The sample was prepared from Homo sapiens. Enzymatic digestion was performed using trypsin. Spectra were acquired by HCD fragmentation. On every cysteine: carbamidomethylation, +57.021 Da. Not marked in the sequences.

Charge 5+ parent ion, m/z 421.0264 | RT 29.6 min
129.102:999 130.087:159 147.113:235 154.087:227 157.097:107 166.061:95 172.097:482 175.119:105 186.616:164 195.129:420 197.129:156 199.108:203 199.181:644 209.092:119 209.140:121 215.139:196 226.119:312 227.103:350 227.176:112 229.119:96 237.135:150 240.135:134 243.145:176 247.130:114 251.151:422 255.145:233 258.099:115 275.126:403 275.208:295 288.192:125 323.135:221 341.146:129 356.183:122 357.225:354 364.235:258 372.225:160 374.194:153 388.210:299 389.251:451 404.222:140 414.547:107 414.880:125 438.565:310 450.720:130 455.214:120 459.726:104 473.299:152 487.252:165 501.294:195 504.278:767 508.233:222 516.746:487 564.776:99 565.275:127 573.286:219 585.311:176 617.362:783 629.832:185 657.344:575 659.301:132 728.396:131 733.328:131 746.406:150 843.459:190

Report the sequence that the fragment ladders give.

From precursor m/z 421.0264 and charge 5+, the neutral mass comes to 2100.096 Da.

In the y series, reading runs from the C-terminus and begins at water plus a proton (19.018):
y1 147.113: +128.095 = K
y2 275.208: +128.095 = K
y3 389.251: +114.043 = N
y4 504.278: +115.027 = D
y5 617.362: +113.084 = L/I
y6 746.406: +129.044 = E
y7 843.459: +97.053 = P
From: last y ion; to: whole peptide (MH+); difference: 1257.64 = a gap that this step does not resolve

b ladder, read from the N-terminal end, beginning with a proton (1.007):
b2 227.176: +226.169 = maybe L/I + L/I
b3 364.235: +137.059 = H
b4 501.294: +137.059 = H

From b 501.294, y 843.459 and the neutral mass: 757.36 = a gap that this step does not resolve

Partial sequence: (226.169 Da)HH(757.36 Da)PELDNKK. Any L could be I.

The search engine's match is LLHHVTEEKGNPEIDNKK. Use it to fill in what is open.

226.169: LL, 226.168 by calculation
757.36: VTEEKGN, 757.361 by calculation
Its calculated mass is 2100.096 Da, and the precursor gives 2100.096.

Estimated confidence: 99%
Peak annotations: y1-H2O = 129.102; y1-NH3 = 130.087; y1 = 147.113; y3-NH3²⁺ = 186.616; y3²⁺ = 195.129; a2 = 199.181; b2 = 227.176; b4²⁺ = 251.151; y2 = 275.208; NPE-H2O internal = 323.135; NPE internal = 341.146; b3 = 364.235; y3-NH3 = 372.225; HHV internal = 374.194; LHH internal = 388.210; y3 = 389.251; PEID internal = 455.214; a4 = 473.299; y4-NH3 = 487.252; b4 = 501.294; y4 = 504.278; y5 = 617.362; b11²⁺ = 629.832; y6-H2O = 728.396; y6 = 746.406; y7 = 843.459